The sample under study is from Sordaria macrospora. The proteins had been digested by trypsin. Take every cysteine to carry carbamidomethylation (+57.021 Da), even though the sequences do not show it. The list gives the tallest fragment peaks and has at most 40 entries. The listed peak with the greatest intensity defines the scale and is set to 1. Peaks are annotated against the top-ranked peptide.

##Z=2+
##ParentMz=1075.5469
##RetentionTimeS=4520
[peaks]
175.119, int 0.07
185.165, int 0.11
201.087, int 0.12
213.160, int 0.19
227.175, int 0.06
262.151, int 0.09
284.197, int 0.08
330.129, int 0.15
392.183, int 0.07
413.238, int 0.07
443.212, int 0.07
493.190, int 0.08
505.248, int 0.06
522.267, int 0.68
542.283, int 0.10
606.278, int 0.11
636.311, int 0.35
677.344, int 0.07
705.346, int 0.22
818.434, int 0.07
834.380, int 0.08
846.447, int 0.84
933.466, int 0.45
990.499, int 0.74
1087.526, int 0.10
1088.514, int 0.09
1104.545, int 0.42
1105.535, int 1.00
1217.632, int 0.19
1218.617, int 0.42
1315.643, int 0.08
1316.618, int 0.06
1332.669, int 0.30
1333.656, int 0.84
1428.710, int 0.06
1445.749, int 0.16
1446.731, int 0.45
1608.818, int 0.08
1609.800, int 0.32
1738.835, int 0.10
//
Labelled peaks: y7 at 846.447, y9 at 990.499, y4 at 522.267, b8 at 933.466, y10 at 1104.545, y5 at 636.311, y12 at 1332.669, b6 at 705.346, b2 at 213.160, y11 at 1217.632, y13 at 1445.749, int AEE at 330.129, int AE at 201.087, a2 at 185.165, y10-NH3 at 1087.526, b5 at 542.283, y2 at 262.151, b3 at 284.197, y12-NH3 at 1315.643, y14 at 1608.818, int AEEY at 493.190, int YLD at 392.183, y1 at 175.119, int LAEE at 443.212, b4 at 413.238, b7 at 818.434, y13-NH3 at 1428.710
Top candidate: VLAEEYLDINGSPINPYSR [0.99]
Modifications: none | Intensity explained: 62% | From protein: Vacuolar proton pump subunit B (SMACR_06242, A0A8S8ZRD6) | Location: 116-134 | Organism: Sordaria macrospora | Observed mass: 2149.079 Da